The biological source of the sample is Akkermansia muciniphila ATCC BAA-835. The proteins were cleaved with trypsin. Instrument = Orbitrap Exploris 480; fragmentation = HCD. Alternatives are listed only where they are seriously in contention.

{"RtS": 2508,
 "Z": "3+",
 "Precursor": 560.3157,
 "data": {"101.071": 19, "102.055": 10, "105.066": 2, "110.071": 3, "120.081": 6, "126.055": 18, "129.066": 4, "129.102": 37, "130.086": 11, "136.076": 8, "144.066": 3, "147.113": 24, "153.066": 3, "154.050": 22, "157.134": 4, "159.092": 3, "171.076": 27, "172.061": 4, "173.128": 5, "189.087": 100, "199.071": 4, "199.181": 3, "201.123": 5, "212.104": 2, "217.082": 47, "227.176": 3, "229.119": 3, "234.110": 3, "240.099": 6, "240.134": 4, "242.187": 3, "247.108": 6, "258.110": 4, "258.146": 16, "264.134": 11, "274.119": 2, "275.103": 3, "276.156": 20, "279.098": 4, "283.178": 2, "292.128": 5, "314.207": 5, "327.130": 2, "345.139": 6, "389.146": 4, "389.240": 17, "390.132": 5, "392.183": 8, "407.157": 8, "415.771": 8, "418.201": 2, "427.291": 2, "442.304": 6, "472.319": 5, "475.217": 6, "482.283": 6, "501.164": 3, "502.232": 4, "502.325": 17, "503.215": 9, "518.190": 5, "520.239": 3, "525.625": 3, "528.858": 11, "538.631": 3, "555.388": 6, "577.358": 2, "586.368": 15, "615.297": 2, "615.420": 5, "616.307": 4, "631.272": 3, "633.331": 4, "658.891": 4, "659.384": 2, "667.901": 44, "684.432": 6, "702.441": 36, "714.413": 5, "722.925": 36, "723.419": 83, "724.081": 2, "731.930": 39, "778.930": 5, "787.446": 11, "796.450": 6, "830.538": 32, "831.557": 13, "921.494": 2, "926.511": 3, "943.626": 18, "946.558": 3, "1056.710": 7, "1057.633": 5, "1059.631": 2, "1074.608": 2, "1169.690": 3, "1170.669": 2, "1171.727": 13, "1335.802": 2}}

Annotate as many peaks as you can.
147.11 → y1 +K
276.16 → y2 +E
389.24 → y3 +L
502.33 → y4 +L
702.44 → y6 +SI
830.54 → y7 +K
415.77 → y7++
943.63 → y8 +L
1056.71 → y9 +L
528.86 → y9++
1171.73 → y10 +D
586.37 → y10++
667.90 → y11++ +Y
731.93 → y12++ +Q
796.45 → y13++ +E
217.08 → b2 +SE
345.14 → b3 +Q
129.10 → y1-H2O
130.09 → y1-NH3
258.15 → y2-H2O
684.43 → y6-H2O
577.36 → y10-H2O++
658.89 → y11-H2O++
659.38 → y11-NH3++
722.93 → y12-H2O++
723.42 → y12-NH3++
787.45 → y13-H2O++
199.07 → b2-H2O
327.13 → b3-H2O
189.09 → a2
173.13 → internal-SI-CO
199.18 → internal-LL-CO
201.12 → internal-SI
227.18 → internal-LL
229.12 → internal-DL
240.10 → internal-EQ-H2O
242.19 → internal-LK
258.11 → internal-EQ
264.13 → internal-QY-CO
279.10 → internal-YD
292.13 → internal-QY
314.21 → internal-SIL
392.18 → internal-YDL
407.16 → internal-QYD
427.29 → internal-SILL
442.30 → internal-LLKS
520.24 → internal-QYDL
101.07 → immonium Q
102.06 → immonium E
136.08 → immonium Y

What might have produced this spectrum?
#1 SEQYDLLKSILLEK, probability 99%

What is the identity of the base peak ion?
m/z 189.087 is identified as a2, representing the first 2 residues (SE), charge 1+, minus CO.

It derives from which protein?
Orotate phosphoribosyltransferase (pyrE, B2UPP1), residues 2 to 15.

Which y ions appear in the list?
y1, y2, y3, y4, y6, y7, y8, y9, y10, y11, y12 and y13.